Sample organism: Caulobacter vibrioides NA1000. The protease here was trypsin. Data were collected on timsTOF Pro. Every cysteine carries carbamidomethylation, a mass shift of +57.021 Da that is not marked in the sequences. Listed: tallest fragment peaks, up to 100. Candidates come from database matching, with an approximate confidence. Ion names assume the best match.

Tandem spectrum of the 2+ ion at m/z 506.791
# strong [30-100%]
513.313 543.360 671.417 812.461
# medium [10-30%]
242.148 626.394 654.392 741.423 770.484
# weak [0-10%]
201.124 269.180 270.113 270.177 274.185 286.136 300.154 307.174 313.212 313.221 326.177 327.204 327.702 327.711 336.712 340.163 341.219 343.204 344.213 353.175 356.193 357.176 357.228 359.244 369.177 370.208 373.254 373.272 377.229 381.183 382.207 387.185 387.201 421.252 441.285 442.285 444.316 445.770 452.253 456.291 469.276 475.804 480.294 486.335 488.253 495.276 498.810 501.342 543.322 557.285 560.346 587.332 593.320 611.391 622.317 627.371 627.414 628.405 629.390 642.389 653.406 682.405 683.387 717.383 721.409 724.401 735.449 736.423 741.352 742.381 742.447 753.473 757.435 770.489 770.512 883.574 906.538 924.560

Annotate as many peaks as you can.
513.313: y5, 812.461: y8, 741.423: y7, 626.394: y6, 456.291: y4, 387.185: b4, 300.154: internal LAD, 343.204: y3, 369.177: b4-18, 357.176: internal ADLG, 557.285: b6, 326.177: y3-17, 201.124: b2, 724.401: y7-17

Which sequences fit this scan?
SLADLGLPAR
Posterior probability: 0.99
Other possibilities: none